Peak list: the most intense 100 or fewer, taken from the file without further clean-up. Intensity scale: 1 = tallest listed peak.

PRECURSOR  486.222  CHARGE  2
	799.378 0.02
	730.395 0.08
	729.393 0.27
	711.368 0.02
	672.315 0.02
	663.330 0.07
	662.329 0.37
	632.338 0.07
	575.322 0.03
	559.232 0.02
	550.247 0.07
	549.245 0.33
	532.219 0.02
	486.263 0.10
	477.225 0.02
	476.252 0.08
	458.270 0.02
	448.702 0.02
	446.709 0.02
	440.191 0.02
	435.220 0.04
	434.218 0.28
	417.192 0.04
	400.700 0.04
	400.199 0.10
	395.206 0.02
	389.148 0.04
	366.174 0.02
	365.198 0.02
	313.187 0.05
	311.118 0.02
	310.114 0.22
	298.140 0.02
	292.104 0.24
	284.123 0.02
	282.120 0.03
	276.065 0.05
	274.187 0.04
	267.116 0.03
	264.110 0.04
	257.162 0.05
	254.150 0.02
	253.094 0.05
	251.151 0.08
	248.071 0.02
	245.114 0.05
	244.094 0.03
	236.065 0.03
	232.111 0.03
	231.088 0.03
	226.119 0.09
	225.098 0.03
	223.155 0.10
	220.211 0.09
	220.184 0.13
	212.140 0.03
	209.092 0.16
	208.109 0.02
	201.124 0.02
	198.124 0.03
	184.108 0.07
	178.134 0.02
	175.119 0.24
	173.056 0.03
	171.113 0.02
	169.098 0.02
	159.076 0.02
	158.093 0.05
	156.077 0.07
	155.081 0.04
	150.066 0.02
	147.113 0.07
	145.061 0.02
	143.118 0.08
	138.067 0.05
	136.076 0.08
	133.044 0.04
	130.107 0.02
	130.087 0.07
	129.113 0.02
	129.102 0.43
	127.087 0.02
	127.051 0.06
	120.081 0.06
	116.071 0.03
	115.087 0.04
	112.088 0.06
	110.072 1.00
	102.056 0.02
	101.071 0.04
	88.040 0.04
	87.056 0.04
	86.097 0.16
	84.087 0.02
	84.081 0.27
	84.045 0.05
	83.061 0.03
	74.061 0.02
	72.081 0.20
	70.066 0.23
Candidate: GDHLDC[+57.0215]VR
Reliability: 0.99
Chemical formula: C38H62N14O14S
Share of listed intensity explained: 53%
Bond coverage: 6 of 7
Measured neutral mass: 970.429 Da
Termini: one end was not made by the enzyme
Order not shown by the fragments: G1-D2
Peak identities:
  72.081 imm(V)
  86.097 imm(L/I)
  88.040 imm(D)
  110.072 imm(H)
  112.088 imm(R-NH3)
  129.113 imm(R)
  133.044 imm(C(cam))
  145.061 a2
  158.093 y1-NH3
  173.056 b2
  175.119 y1
  223.155 internal HL-CO
  225.098 internal DH-CO
  248.071 internal DC[+57.0215]-CO
  251.151 internal HL
  253.094 internal DH
  257.162 y2-NH3
  274.187 y2
  276.065 internal DC[+57.0215]
  282.120 a3
  292.104 b3-H2O
  310.114 b3
  311.118 b3 isotope
  366.174 internal DHL
  389.148 internal LDC[+57.0215]
  400.199 y6++
  400.700 y6++ isotope
  417.192 y3-NH3
  434.218 y3
  435.220 y3 isotope
  448.702 y7-H2O++
  532.219 y4-NH3
  549.245 y4
  550.247 y4 isotope
  662.329 y5
  663.330 y5 isotope

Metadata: For digestion, trypsin was used. MS instrument: Q Exactive HF | fragmentation: HCD.